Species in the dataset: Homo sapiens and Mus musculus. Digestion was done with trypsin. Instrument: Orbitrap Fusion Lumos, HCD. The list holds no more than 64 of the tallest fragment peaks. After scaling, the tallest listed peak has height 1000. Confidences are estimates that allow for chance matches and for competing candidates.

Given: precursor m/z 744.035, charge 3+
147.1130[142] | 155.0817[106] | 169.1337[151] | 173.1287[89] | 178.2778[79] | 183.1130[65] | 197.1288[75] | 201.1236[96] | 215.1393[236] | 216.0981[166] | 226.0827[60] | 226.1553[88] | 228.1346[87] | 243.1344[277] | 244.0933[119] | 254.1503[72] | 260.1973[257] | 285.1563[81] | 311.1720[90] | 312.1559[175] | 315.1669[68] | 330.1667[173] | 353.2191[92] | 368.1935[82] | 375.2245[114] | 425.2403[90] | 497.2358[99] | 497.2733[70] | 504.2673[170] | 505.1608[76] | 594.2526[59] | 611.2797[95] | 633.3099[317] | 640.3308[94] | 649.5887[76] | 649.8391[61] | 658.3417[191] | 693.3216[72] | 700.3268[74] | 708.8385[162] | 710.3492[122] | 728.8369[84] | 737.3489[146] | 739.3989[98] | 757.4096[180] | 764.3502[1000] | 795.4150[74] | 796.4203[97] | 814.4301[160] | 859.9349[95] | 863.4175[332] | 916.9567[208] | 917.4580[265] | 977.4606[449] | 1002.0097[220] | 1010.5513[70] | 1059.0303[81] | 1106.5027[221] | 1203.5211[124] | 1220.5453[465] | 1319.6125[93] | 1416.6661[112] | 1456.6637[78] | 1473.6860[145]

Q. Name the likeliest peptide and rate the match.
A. LESLSQVGPVNENVMEEDLK
Est. probability: 99%

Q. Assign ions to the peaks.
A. 147.1130 y1; 260.1973 y2; 375.2245 y3; 504.2673 y4; 633.3099 y5; 764.3502 y6; 863.4175 y7; 977.4606 y8; 1106.5027 y9; 1220.5453 y10; 1319.6125 y11; 1416.6661 y12; 708.8385 y12^2; 1473.6860 y13; 737.3489 y13^2; 243.1344 b2; 330.1667 b3; 658.3417 b6; 757.4096 b7; 814.4301 b8; 1010.5513 b10; 1203.5211 y10-NH3; 700.3268 y12-NH3^2; 1456.6637 y13-NH3; 728.8369 y13-NH3^2; 312.1559 b3-H2O; 425.2403 b4-H2O; 640.3308 b6-H2O; 739.3989 b7-H2O; 796.4203 b8-H2O; 215.1393 a2; 155.0817 int(GP); 169.1337 int(PV-CO); 173.1287 int(SL-CO); 183.1130 int(SL-H2O); 197.1288 int(PV); 201.1236 int(SL); 216.0981 int(SQ); 226.0827 int(NE-H2O); 228.1346 int(QV); 244.0933 int(NE); 254.1503 int(VGP); 285.1563 int(QVG); 311.1720 int(PVN); 315.1669 int(SQV); 353.2191 int(VGPV); 368.1935 int(GPVN); 505.1608 int(MEED)

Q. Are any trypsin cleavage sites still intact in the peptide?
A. No site was missed.

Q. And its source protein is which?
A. Zinc finger protein 638 (ZNF638, Q14966, Homo sapiens), residues 1821 to 1840.

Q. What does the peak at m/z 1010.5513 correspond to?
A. The signal at m/z 1010.5513 corresponds to b10, namely the first 10 residues (LESLSQVGPV), charge 1+.

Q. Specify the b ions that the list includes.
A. b2, b3, b6, b7, b8 and b10.